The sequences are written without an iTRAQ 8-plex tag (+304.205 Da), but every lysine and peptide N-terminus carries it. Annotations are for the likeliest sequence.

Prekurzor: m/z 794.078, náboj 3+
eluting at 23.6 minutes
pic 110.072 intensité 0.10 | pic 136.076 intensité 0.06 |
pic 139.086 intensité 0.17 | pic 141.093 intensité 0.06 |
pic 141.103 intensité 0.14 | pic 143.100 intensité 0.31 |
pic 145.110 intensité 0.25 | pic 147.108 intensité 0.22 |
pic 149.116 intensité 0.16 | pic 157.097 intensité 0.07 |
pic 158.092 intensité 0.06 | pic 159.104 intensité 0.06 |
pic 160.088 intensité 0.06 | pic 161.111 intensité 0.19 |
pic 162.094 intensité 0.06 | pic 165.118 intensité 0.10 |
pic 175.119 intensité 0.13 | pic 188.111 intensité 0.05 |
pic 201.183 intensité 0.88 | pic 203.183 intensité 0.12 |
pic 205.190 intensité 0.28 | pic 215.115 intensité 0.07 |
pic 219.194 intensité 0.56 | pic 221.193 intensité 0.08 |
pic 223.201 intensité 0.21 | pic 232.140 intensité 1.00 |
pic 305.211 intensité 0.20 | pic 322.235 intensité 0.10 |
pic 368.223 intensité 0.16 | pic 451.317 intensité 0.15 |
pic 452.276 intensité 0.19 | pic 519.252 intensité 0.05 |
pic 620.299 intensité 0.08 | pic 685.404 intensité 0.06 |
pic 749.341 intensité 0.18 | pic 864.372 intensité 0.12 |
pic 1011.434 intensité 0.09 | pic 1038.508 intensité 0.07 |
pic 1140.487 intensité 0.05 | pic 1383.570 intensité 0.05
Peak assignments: 175.119 is y1+ +R, 232.140 is y2+ +G, 519.252 is y5+ +TAD, 620.299 is y6+ +T, 749.341 is y7+ +E, 864.372 is y8+ +D, 1011.434 is y9+ +F, 1140.487 is y10+ +E, 1383.570 is y12+ +NE, 452.276 is b1+ +F, 685.404 is b6++, 158.092 is y1-NH3+, 215.115 is y2-NH3+, 305.211 is intact tag
Best hit: FKLNEEFDETTADGR (0.99)
Mods: only the fixed ones
Elemental formula: C90[13C]14H162N26[15N]2O35
Calculated mass: 2379.2168 Da
Share of listed intensity explained: 33%
Bonds covered: 10 of 14
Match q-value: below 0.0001
Protein: Cellular retinoic acid-binding protein 1 (A0A3Q1F393)
Protein's organism: Acanthochromis polyacanthus
Neutral mass: 2379.212 Da
Order not shown by the fragments: K2-L3, N4-E5, T11-D13

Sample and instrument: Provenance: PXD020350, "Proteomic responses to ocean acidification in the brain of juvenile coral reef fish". The material is from Acanthochromis polyacanthus. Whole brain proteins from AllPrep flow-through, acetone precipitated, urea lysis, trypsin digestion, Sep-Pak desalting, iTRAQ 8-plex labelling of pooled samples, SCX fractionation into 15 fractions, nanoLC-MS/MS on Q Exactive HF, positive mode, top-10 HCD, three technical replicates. The sample: material: whole brain; time: juvenile, 5 weeks old; extract: protein, tryptic peptides, SCX fractionated; mixed channels: control and elevated CO2 (short-term, long-term, inter-generational) for sensitive and tolerant parental phenotypes. Digested with trypsin. Measured on Q Exactive HF.